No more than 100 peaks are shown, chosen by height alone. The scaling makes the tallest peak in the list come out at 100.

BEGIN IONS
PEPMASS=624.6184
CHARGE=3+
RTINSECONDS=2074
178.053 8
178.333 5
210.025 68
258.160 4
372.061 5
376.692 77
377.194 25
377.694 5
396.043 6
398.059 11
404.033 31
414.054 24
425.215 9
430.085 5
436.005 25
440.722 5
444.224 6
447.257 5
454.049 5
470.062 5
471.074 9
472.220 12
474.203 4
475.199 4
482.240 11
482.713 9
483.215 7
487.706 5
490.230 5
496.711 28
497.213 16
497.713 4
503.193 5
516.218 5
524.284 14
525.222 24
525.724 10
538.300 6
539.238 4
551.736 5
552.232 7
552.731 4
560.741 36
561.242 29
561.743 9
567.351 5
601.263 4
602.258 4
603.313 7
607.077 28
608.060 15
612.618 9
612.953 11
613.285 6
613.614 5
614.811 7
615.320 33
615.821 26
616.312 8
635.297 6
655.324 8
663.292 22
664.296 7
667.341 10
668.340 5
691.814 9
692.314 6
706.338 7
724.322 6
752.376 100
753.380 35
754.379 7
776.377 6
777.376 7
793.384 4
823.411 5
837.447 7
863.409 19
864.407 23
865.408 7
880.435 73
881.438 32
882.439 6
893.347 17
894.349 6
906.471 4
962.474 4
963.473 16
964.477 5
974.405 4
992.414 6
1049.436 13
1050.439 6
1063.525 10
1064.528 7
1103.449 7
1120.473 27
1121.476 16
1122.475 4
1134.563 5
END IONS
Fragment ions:
376.692 → y6++
377.194 → y6++ 13C
377.694 → y6++ 13C2
425.215 → y3+
440.722 → y8++
472.220 → b4-H2O+
490.230 → b4+
503.193 → int NVEC(+57.02)
524.284 → y4+
601.263 → b5-H2O+
655.324 → y5+
691.814 → y12++
692.314 → y12++ 13C
752.376 → y6+
753.380 → y6+ 13C
754.379 → y6+ 13C2
823.411 → y7+
863.409 → y8-NH3+
880.435 → y8+
881.438 → y8+ 13C
882.439 → y8+ 13C2
893.347 → b7+
894.349 → b7+ 13C
962.474 → y9-NH3+
974.405 → b8-H2O+
992.414 → b8+
1049.436 → b9+
1050.439 → b9+ 13C
1103.449 → b10-NH3+
1120.473 → b10+
1121.476 → b10+ 13C
1122.475 → b10+ 13C2
Call: EFNVEC(+57.02)NVGAPMVSYR [99%]
Formula: C80H122N22O26S2; Calculated monoisotopic mass: 1870.8342 Da; Mass error: -0.4 ppm; Observed mass: 1870.833 Da; Order taken from the database: E1-V4, E5-N7, S14-R16

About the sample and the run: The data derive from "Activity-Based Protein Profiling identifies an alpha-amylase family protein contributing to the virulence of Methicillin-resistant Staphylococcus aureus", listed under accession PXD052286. The sample was prepared from Staphylococcus aureus. Proteolysis was carried out with trypsin. The instrument in this experiment was LTQ Orbitrap; ions were fragmented by CID.